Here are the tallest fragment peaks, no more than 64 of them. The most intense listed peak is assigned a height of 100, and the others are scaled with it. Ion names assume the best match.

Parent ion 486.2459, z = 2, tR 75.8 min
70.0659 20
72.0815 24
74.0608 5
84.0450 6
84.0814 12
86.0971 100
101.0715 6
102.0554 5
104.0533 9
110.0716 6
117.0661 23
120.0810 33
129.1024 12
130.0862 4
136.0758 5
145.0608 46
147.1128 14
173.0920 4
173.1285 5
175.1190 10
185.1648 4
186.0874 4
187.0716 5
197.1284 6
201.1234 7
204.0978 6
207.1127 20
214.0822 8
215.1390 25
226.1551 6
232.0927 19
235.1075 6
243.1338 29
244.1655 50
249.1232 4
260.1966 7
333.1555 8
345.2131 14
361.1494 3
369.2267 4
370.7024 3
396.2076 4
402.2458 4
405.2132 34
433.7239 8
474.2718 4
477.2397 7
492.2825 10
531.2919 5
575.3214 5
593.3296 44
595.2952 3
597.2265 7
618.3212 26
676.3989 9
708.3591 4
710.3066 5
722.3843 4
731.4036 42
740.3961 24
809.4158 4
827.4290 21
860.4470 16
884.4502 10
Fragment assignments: imm P at 70.07, imm T at 74.06, imm K-NH3 at 84.08, a2 at 117.07, imm F at 120.08, y1-H2O at 129.10, y1-NH3 at 130.09, b2 at 145.06, y1 at 147.11, a3 at 204.10, SF-CO internal at 207.11, b3-H2O at 214.08, y2-H2O at 226.16, b3 at 232.09, SF internal at 235.11, y2 at 244.17, FT internal at 249.12, y3 at 345.21, b4-H2O at 361.15, y6++ at 370.70, y7-H2O++ at 405.21, y8-H2O++ at 433.72, y4-H2O at 474.27, precursor-H2O++ at 477.24, y4 at 492.28, y5-H2O at 575.32, y5 at 593.33, y6-H2O at 722.38, y6 at 740.40, y7-H2O at 809.42, y7 at 827.43, y8 at 884.45
Proposed sequence: SGSFTFTPK 99%
Mods: none; Precursor error: +1.3 ppm; Share of listed intensity explained: 55%; Cleavages seen: 8 of 8; Protein match: Sushi domain-containing protein 2 (SUSD2, Q9UGT4); Taxon: Homo sapiens; Residues whose order the peaks leave open: none

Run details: In terms of species, the sample is from Homo sapiens. Sample conditions: material: glioblastoma cell line cells. Fragmentation | HCD.